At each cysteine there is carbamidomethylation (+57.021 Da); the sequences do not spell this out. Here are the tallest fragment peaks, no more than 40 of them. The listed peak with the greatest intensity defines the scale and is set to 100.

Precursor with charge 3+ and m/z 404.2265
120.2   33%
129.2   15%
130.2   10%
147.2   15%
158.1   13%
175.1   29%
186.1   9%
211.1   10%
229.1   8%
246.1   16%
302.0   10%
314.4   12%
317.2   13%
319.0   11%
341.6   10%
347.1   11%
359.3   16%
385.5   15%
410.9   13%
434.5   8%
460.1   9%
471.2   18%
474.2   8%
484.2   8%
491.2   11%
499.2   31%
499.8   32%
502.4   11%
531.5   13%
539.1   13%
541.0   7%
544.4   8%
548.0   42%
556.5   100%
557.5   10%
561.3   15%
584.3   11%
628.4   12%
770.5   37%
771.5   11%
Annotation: 158.1 -> y1-NH3; 175.1 -> y1; 186.1 -> a2; 229.1 -> y2-NH3; 246.1 -> y2; 359.3 -> y3; 474.2 -> b9-H2O^2; 499.2 -> y9^2; 544.4 -> y5; 556.5 -> y10^2; 770.5 -> y7; 771.5 -> y7 13C
Possible identities:
- VNARPENALAR (firm)
Monoisotopic mass: 1209.6578 Da; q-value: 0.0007; Order not fixed by the main ion series: A3-R4, P5-E6, N7-A8

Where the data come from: Organism(s): Methylorubrum extorquens PA1. The sample: strain: PA1; material: bacterial cells. The proteins had been digested by trypsin. Tandem mass spectra were obtained on Orbitrap Fusion by means of HCD fragmentation. Fragment m/z values are accurate only to about 0.5.